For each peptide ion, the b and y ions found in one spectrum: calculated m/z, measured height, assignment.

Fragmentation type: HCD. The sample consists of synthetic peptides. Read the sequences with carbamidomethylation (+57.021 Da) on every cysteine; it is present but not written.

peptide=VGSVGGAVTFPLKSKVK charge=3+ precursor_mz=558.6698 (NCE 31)
```
(666.406 100) "y13++"
(787.967 44) "y16++"
(799.540 24) "y7"
(157.097 21) "b2"
(759.456 21) "y15++"
(244.129 20) "b3"
(637.895 18) "y12++"
(715.940 17) "y14++"
(1047.656 14) "y9"
(573.866 8) "y10++"
(946.608 8) "y8"
(147.113 8) "y1"
(400.274 7) "y7++"
(524.332 6) "y9++"
(246.181 5) "y2"
(609.384 5) "y11++"
(461.308 4) "y4"
(1146.724 4) "y10"
(589.403 3) "y5"
(473.808 3) "y8++"
(714.914 3) "b15++"
(343.198 3) "b4"
(1331.805 2) "y13"
(528.278 2) "b7"
(702.487 1) "y6"
(374.276 1) "y3"
(1274.783 1) "y12"
(400.219 1) "b5"
(1217.762 1) "y11"
(627.346 1) "b8"
```

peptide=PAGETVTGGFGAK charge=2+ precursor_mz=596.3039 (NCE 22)
```
(1023.511 100) "y11"
(169.097 85) "b2"
(355.161 76) "b4"
(837.446 72) "y9"
(637.330 70) "y7"
(226.119 40) "b3"
(1094.548 40) "y12"
(736.399 38) "y8"
(555.277 33) "b6"
(536.283 30) "y6"
(547.777 22) "y12++"
(656.325 22) "b7"
(770.368 15) "b9"
(147.113 15) "y1"
(966.489 13) "y10"
(1045.495 10) "b12"
(275.171 6) "y3"
```

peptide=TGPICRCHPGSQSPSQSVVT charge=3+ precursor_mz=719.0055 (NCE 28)
```
(919.407 100) "b17++"
(968.941 93) "b18++"
(719.819 88) "b13++"
(219.134 62) "y2"
(875.891 45) "b16++"
(811.862 39) "b15++"
(982.435 33) "b8"
(120.066 19) "y1"
(676.303 18) "b12++"
(1018.475 15) "b19++"
(491.721 5) "b8++"
(110.071 4) "Imm-H"
(1351.599 4) "b12"
(159.076 3) "b2"
(768.346 3) "b14++"
(1438.631 3) "b13"
(369.213 2) "b4"
(845.376 2) "b7"
(1136.509 2) "b10"
(568.758 2) "b10++"
(717.378 2) "y7"
(612.274 2) "b11++"
(256.129 1) "b3"
```